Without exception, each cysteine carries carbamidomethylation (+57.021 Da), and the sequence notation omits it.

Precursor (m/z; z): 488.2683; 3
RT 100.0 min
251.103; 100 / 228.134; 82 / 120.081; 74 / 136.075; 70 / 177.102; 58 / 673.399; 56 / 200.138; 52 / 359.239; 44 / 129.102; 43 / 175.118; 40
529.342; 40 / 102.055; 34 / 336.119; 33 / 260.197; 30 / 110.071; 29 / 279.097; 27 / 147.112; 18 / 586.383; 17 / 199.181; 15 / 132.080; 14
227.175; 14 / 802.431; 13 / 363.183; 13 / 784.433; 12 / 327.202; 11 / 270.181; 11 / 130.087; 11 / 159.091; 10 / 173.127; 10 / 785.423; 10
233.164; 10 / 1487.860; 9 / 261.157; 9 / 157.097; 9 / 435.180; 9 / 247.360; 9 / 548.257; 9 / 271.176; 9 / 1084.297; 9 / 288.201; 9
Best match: DYGVLLEGSGLALR (99%)
Elemental formula: C65H107N17O21 | Calculated mass: 1461.7827 Da | Error: +0.2 ppm | Matched intensity: 55% | Source protein: Thioredoxin-dependent peroxide reductase, mitochondrial (PRDX3, P30048) | Taxon: Homo sapiens | Residues whose order the peaks leave open: D1-Y2, G8-S9, G10-L11
Fragment annotation:
251.103; 100 = a2 / 228.134; 82 = unknown / 120.081; 74 = unknown / 136.075; 70 = immonium Y / 177.102; 58 = unknown / 673.399; 56 = y7 / 200.138; 52 = unknown / 359.239; 44 = y3 / 129.102; 43 = internal-GV-CO / 175.118; 40 = y1
529.342; 40 = y5 / 102.055; 34 = immonium E / 336.119; 33 = b3 / 260.197; 30 = unknown / 110.071; 29 = unknown / 279.097; 27 = b2 / 147.112; 18 = unknown / 586.383; 17 = unknown / 199.181; 15 = internal-LL-CO / 132.080; 14 = unknown
227.175; 14 = internal-LL / 802.431; 13 = y8 / 363.183; 13 = unknown / 784.433; 12 = y8-H2O / 327.202; 11 = unknown / 270.181; 11 = internal-GVL / 130.087; 11 = unknown / 159.091; 10 = unknown / 173.127; 10 = unknown / 785.423; 10 = y8-NH3
233.164; 10 = unknown / 1487.860; 9 = unknown / 261.157; 9 = unknown / 157.097; 9 = internal-GV / 435.180; 9 = b4 / 247.360; 9 = unknown / 548.257; 9 = unknown / 271.176; 9 = y2-NH3 / 1084.297; 9 = unknown / 288.201; 9 = y2

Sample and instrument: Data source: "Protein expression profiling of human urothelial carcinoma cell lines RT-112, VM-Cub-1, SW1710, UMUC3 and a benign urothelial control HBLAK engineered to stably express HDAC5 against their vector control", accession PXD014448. Organism: Homo sapiens. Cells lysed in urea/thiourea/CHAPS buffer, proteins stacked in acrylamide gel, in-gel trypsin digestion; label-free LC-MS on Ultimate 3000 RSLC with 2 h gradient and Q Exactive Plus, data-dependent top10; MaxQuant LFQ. Proteins were subjected to digestion with trypsin. Peptide fragmentation: HCD.